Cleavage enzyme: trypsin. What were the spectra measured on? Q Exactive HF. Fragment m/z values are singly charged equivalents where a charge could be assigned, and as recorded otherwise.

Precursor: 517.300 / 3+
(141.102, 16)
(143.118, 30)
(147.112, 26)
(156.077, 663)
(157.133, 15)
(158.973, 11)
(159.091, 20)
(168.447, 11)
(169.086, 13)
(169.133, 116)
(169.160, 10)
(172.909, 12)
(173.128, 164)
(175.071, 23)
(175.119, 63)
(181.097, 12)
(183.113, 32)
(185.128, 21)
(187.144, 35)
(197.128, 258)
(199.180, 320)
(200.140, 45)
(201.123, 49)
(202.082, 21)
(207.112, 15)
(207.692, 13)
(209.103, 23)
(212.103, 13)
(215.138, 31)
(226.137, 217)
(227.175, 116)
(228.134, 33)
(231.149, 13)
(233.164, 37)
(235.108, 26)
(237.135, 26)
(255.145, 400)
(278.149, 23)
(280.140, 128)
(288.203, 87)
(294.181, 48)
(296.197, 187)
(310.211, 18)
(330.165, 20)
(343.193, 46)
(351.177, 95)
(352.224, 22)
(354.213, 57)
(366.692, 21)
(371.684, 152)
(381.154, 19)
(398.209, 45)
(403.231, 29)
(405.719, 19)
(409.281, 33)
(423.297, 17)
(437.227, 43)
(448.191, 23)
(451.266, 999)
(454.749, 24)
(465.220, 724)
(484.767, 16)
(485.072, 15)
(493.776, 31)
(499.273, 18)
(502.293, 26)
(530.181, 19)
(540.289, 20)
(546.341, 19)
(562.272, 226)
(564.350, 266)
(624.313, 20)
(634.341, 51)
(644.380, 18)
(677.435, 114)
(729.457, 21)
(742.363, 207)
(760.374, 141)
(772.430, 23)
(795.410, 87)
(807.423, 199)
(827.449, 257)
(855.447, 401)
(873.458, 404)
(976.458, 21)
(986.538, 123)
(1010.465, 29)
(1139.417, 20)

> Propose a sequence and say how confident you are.
AAHANPPTLLLPVVH
Est. probability: 99%

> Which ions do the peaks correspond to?
y1 (156.08), PV-CO internal (169.13), TL-CO internal (187.14), PV internal (197.13), LL-CO internal (199.18), AH internal (209.10), NP internal (212.10), TL internal (215.14), y4^2+ (226.14), LL internal (227.18), y2-H2O (237.14), y2 (255.15), b3 (280.14), PVV internal (296.20), LPV internal (310.21), b7^2+ (330.17), b4 (351.18), y3 (354.21), b8-H2O^2+ (371.68), LPVV internal (409.28), LLPV internal (423.30), a5 (437.23), b5-NH3 (448.19), y4 (451.27), b5 (465.22), b10-H2O^2+ (484.77), b10^2+ (493.78), b6 (562.27), y5 (564.35), y6 (677.44), b8-H2O (742.36), b8 (760.37), b9-H2O (855.45), b9 (873.46), b10 (986.54)